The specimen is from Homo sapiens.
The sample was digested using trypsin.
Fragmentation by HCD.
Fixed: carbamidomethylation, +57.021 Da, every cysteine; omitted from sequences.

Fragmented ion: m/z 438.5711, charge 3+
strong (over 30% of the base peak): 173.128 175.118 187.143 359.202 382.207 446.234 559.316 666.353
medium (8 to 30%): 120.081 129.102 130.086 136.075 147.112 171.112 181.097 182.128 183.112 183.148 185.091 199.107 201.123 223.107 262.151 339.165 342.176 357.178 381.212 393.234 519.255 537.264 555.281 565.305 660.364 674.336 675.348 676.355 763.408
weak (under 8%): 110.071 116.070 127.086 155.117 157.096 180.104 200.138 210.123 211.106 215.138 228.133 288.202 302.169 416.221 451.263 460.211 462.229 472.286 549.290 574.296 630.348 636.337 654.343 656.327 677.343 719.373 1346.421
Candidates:
1. QVEPTVTISPSR (99%)
Mods: none | Chemical formula: C56H96N16O20 | Precursor mass error: -5.5 ppm | Share of listed intensity explained: 39%
Annotated peaks:
- 446.23: y4
- 359.20: y3
- 175.12: y1
- 559.32: y5
- 660.36: y6
- 555.28: b5
- 339.17: b3-H2O
- 357.18: b3
- 342.18: y3-NH3
- 537.26: b5-H2O
- 262.15: y2
- 228.13: b2
- 180.10: y3²⁺
- 654.34: b6
- 302.17: int. TVT
- 636.34: b6-H2O
- 211.11: b2-NH3
- 210.12: b2-H2O
- 200.14: a2